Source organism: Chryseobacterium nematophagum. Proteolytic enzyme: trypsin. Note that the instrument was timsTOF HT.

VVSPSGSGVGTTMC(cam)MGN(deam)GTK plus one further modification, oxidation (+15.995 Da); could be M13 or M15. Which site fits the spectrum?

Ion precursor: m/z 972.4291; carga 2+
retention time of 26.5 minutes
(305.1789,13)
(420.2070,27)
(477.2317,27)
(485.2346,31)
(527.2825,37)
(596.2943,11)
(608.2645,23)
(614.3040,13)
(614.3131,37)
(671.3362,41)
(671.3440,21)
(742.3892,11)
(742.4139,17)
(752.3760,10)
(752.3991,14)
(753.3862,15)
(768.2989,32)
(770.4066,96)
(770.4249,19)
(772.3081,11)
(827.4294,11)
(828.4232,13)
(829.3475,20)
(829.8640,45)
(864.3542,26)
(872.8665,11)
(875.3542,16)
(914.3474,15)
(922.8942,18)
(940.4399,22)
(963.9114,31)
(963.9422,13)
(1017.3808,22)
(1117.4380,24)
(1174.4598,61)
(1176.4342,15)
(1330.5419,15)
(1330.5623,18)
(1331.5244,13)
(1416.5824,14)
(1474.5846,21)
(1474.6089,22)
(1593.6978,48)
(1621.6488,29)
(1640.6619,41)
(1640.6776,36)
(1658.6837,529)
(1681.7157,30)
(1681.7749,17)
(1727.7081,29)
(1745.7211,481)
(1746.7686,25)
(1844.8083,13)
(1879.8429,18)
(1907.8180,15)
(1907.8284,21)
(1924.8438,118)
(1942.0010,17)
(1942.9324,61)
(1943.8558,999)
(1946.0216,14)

ion(s): y6 at 608.2645 and y7 at 768.2989 | fits: M13 | does not fit: M15. Result: site M13, VVSPSGSGVGTTM(ox)C(cam)MGN(deam)GTK.

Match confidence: 95%
Peaks accounted for:
parent: 1943.86
y17: 1658.68
y18: 1745.72
b9: 770.41
y11: 1174.46
b8: 671.34
b6: 527.28
b7: 614.31
y17-H2O: 1640.68
y7: 768.30
parent-NH3²⁺: 963.91
internal PSGSGV: 485.23
y18-CH4SO: 1681.72
y18-H2O: 1727.71
b17-H2O: 1621.65
y4: 420.21
y5: 477.23
y18-H2O²⁺: 864.35
y10: 1117.44
y6: 608.26
y15: 1474.61
y19²⁺: 922.89
a9: 742.41
y13: 1330.54
b9-H2O: 752.40
y3: 305.18
y19: 1844.81
b7-H2O: 596.29
b10: 827.43
y16-H2O²⁺: 772.31